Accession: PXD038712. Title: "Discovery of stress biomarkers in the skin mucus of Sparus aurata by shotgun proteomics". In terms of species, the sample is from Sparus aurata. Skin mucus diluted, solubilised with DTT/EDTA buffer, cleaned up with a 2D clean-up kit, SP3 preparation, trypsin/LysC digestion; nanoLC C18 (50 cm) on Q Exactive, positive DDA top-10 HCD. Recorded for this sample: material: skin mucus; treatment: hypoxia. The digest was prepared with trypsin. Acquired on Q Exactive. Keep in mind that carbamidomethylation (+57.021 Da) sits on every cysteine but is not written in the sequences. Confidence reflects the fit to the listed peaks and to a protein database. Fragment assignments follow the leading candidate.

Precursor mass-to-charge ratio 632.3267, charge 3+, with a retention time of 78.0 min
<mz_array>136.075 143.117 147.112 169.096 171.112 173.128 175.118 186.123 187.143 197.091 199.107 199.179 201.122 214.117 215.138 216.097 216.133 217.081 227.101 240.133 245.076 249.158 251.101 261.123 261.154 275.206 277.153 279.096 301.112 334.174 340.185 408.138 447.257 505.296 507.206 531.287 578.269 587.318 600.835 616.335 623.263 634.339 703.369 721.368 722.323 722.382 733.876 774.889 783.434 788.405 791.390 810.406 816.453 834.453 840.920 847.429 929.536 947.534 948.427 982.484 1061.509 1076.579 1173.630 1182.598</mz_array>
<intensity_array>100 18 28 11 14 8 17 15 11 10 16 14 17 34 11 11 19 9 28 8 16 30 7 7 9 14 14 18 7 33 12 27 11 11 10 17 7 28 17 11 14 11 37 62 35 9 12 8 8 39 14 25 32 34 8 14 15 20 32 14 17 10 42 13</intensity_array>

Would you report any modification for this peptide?
No modification to report.

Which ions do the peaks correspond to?
147.112 -> y1, 275.206 -> y2, 505.296 -> y4, 634.339 -> y5, 721.368 -> y6, 834.453 -> y7, 947.534 -> y8, 1076.579 -> y9, 1173.630 -> y10, 587.318 -> y10++, 216.133 -> b2, 623.263 -> b5, 948.427 -> b8, 1061.509 -> b9, 199.107 -> b2-NH3, 173.128 -> int(LS-CO), 201.122 -> int(LS), 217.081 -> int(SE), 227.101 -> int(PE), 245.076 -> int(DE), 251.101 -> int(YD-CO), 279.096 -> int(YD), 340.185 -> int(PEL), 408.138 -> int(YDE), 507.206 -> int(YDEV), 136.075 -> imm(Y)

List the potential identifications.
SKYDEVPELLSETEKK (99%)

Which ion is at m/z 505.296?
Peak at m/z 505.296, assigned y4: the last 4 residues (TEKK), charge 1+.

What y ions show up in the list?
y1, y2, y4, y5, y6, y7, y8, y9 and y10.

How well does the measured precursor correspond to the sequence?
From the calculated m/z, 632.3263, an error of +0.6 ppm follows.